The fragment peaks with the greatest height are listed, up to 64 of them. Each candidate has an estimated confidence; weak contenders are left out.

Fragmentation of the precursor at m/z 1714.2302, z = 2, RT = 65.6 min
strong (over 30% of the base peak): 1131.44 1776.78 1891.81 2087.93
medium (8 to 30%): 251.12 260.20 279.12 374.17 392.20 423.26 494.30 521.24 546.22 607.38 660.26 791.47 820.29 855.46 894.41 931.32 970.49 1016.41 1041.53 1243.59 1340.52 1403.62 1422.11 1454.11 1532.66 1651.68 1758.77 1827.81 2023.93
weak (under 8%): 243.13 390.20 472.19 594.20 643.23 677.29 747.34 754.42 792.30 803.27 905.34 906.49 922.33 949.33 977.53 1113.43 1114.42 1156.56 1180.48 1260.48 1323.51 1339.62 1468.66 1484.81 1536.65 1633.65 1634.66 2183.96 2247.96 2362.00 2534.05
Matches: {"MFIEPEFGDNC[+57.0215]PVDPFEC[+57.0215]SDADTM[+15.9949]LAYLK": "secure, 99%"}
PTMs: carbamidomethylation on C11, carbamidomethylation on C18 and oxidation on M24 | Theoretical neutral mass: 3426.4441 Da | Precursor mass error: +0.5 ppm | Share of listed intensity explained: 78% | Cleavages seen: 22 of 28 | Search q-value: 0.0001 | Taxon: Synechocystis sp. | Observed mass: 3426.446 Da
Peaks accounted for:
  243.13 internal-IE
  251.12 a2
  260.20 y2
  279.12 b2
  374.17 internal-PEF
  390.20 internal-FIE
  392.20 b3
  423.26 y3
  472.19 internal-C[+57.0215]PVD
  494.30 y4
  521.24 b4
  546.22 internal-PEFGD
  607.38 y5
  660.26 internal-PEFGDN
  747.34 b6
  754.42 y6
  791.47 y7-CH4SO
  855.46 y7
  894.41 b7
  906.49 y8-CH4SO
  970.49 y8
  977.53 y9-CH4SO
  1041.53 y9
  1156.56 y10
  1243.59 y11
  1323.51 b11-NH3
  1339.62 y12-CH4SO
  1340.52 b11
  1403.62 y12
  1422.11 y25-CH4SO^2
  1454.11 y25^2
  1468.66 y13-CH4SO
  1532.66 y13
  1536.65 b13
  1633.65 b14-H2O
  1634.66 b14-NH3
  1651.68 b14
  1758.77 y15-H2O
  1776.78 y15
  1827.81 y16-CH4SO
  1891.81 y16
  2023.93 y18-CH4SO
  2087.93 y18
  2183.96 y19-CH4SO
  2247.96 y19
  2362.00 y20
  2534.05 y22

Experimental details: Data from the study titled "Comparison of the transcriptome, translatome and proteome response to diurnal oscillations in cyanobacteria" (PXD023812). Biological source: Synechocystis sp. PCC 6803 substr. GT-I. Recorded for this sample: strain: PCC 6803 substrain GT-I; material: cells; medium: BG-11; setting: turbidostat photobioreactor, artificial day-night light regime, 7% CO2. The digestion used trypsin. For these measurements the instrument was Q Exactive HF and fragmentation was done by HCD.